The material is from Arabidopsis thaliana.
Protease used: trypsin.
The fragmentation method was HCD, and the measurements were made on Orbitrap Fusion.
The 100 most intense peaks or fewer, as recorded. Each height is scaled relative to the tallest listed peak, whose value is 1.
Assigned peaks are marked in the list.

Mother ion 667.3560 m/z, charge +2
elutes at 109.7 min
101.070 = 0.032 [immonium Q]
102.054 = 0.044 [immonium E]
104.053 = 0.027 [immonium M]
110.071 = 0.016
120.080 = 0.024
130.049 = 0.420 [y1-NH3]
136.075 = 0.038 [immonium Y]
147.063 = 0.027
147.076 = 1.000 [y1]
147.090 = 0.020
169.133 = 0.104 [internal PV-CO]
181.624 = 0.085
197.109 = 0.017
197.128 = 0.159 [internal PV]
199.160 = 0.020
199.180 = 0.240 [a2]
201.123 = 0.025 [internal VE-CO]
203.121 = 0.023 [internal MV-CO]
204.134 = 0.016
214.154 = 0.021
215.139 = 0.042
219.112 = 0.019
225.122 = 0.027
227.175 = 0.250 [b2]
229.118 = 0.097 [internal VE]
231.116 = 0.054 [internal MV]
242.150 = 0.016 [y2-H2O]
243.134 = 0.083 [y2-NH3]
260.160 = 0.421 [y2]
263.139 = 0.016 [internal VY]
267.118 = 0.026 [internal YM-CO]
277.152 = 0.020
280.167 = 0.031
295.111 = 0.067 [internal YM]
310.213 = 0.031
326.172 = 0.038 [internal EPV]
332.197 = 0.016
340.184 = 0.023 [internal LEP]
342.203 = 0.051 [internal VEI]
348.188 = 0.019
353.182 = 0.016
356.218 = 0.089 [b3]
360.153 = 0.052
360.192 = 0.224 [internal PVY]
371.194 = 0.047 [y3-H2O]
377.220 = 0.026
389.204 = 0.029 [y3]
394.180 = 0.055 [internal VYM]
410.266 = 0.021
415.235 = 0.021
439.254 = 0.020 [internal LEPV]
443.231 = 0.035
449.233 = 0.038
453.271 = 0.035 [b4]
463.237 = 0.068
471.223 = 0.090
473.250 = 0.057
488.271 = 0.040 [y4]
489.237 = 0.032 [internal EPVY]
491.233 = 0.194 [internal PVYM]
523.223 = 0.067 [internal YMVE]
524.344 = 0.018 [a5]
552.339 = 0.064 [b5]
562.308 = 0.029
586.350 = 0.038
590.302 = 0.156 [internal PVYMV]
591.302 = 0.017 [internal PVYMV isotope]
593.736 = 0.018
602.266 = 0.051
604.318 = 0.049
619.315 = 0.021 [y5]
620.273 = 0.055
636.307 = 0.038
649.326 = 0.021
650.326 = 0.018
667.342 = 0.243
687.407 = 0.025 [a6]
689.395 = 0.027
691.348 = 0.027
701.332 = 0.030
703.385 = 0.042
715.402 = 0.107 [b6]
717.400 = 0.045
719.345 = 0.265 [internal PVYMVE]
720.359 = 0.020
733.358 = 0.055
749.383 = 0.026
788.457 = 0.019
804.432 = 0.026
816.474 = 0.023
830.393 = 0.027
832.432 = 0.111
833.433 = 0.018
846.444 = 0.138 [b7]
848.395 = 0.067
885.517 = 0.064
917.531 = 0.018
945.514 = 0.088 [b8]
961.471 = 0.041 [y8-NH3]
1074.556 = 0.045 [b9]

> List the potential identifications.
{"LLEPVYMVEIQ": "99%"}

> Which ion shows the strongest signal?
The ion at m/z 147.076 is y1, corresponding to the last residue (Q), charge 1+.

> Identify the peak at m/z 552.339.
For m/z 552.339, the assignment is b5: the first 5 residues (LLEPV), charge 1+.

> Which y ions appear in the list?
y1, y2, y3, y4 and y5.

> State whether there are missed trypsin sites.
Zero missed sites.